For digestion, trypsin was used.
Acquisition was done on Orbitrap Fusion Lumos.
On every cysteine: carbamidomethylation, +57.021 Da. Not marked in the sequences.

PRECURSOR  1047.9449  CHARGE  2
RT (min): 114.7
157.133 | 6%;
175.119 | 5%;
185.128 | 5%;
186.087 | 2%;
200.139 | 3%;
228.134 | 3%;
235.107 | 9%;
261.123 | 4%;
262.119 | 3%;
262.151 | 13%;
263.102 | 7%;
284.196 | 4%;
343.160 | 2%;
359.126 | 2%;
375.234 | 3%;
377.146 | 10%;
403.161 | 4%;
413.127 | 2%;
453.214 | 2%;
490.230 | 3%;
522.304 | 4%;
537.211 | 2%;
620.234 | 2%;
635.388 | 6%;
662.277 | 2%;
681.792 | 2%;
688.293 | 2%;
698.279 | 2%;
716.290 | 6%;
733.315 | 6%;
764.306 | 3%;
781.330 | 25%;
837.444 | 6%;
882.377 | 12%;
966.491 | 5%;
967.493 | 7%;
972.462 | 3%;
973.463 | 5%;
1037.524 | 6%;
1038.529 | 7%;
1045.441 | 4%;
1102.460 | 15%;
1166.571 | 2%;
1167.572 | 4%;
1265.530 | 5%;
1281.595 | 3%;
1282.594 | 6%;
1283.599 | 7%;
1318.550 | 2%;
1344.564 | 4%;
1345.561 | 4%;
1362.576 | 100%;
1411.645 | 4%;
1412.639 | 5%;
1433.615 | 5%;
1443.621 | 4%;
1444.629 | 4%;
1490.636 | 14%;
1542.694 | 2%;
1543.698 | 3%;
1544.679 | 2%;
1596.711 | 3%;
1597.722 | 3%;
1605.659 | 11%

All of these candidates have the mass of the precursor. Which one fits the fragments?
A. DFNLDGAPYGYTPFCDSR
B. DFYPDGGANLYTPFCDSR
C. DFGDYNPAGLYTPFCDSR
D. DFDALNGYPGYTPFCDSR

A

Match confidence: very high
Interpreted peaks: 175.119 y1+; 200.139 int NL-CO; 228.134 int NL; 235.107 a2+; 261.123 int PY; 262.119 int FN; 262.151 y2+; 263.102 b2+; 343.160 int NLD; 377.146 b3+; 490.230 b4+; 537.211 y4+; 662.277 b6+; 681.792 y11++; 716.290 b7-NH3+; 733.315 b7+; 764.306 y6-NH3+; 781.330 y6+; 882.377 y7+; 1045.441 y8+; 1102.460 y9+; 1265.530 y10+; 1344.564 y11-H2O+; 1345.561 y11-NH3+; 1362.576 y11+; 1433.615 y12+; 1490.636 y13+; 1605.659 y14+